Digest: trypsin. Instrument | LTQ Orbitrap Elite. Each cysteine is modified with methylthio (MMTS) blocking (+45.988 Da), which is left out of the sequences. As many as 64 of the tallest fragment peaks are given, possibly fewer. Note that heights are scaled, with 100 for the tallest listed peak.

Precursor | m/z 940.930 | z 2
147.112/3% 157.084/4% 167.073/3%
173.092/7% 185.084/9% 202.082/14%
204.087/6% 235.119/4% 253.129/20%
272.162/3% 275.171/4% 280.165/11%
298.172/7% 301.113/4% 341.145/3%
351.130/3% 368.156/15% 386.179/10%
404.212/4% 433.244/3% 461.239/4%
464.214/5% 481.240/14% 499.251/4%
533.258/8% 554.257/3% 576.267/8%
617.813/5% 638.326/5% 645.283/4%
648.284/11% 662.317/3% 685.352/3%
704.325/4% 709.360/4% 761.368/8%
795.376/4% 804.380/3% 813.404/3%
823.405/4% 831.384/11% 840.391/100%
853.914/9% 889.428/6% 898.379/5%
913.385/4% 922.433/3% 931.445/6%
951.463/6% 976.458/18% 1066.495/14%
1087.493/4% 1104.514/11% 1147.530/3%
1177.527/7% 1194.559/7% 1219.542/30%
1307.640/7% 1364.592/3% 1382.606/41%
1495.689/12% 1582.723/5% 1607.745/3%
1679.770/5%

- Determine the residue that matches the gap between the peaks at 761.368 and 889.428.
  The residue matching the gap of 128.060 is glutamine (Q), residue mass 128.059.

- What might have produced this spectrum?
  {"SNPSLYDQSQLDEEQK": 0.99}

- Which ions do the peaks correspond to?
  - y1, 147.112
- b2, 202.082
- y2, 275.171
- b4-H2O, 368.156
- y3, 404.212
- internal PSLY, 461.239
- b5-H2O, 481.240
- b5, 499.251
- y4, 533.258
- internal PSLYD, 576.267
- b6-NH3, 645.283
- y5, 648.284
- b6, 662.317
- internal PSLYDQ, 704.325
- y6, 761.368
- y14-H2O 2+, 831.384
- y14 2+, 840.391
- y7, 889.428
- y8, 976.458
- y9-NH3, 1087.493
- y9, 1104.514
- y10, 1219.542
- y11-H2O, 1364.592
- y11, 1382.606
- y12, 1495.689
- y13, 1582.723
- y14, 1679.770

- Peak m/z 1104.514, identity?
  The identity of the m/z 1104.514 peak is y9: the last 9 residues (QSQLDEEQK), charge 1+.

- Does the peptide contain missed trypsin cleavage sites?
  Missed sites: 0.

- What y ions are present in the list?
  y1, y2, y3, y4, y5, y6, y7, y8, y9, y10, y11, y12, y13 and y14.